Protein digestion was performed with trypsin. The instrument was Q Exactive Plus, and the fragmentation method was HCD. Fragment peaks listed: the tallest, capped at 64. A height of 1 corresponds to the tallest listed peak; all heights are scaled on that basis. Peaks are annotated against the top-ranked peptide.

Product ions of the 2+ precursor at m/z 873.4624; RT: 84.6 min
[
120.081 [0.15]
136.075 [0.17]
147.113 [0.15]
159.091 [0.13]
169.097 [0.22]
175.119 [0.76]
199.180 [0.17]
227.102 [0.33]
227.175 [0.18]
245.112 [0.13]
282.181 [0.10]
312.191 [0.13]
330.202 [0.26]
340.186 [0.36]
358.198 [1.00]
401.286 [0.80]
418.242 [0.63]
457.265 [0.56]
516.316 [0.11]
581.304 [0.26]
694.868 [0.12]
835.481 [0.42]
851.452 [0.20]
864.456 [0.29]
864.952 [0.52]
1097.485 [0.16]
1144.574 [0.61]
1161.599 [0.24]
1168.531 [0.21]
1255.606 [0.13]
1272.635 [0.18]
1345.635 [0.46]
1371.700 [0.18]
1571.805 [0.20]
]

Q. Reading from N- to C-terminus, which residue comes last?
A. Arginine, symbol R.

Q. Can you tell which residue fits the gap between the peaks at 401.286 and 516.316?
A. The peaks are 115.030 apart, matching aspartate (D) with residue mass 115.027.

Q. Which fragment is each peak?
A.
175.12	y1
401.29	y3
516.32	y4
835.48	y6
1161.60	y9
581.30	y9++
694.87	y11++
245.11	b2
358.20	b3
457.27	b4
1345.64	b11
1571.81	b13
1144.57	y9-NH3
1272.64	y10-NH3
1371.70	y11-NH3
227.10	b2-H2O
340.19	b3-H2O
330.20	a3
864.46	parent-H2O++
864.95	parent-NH3++
199.18	internal-LL-CO
227.18	internal-LL
136.08	imm(Y)

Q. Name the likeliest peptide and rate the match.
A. {"[Acetyl]-TTIVQPNDYRDLLR": "99%"}

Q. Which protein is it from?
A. Ribosomal protein S18 (GL50803_0015551, A8BZ58, Giardia intestinalis), residues 2 to 15.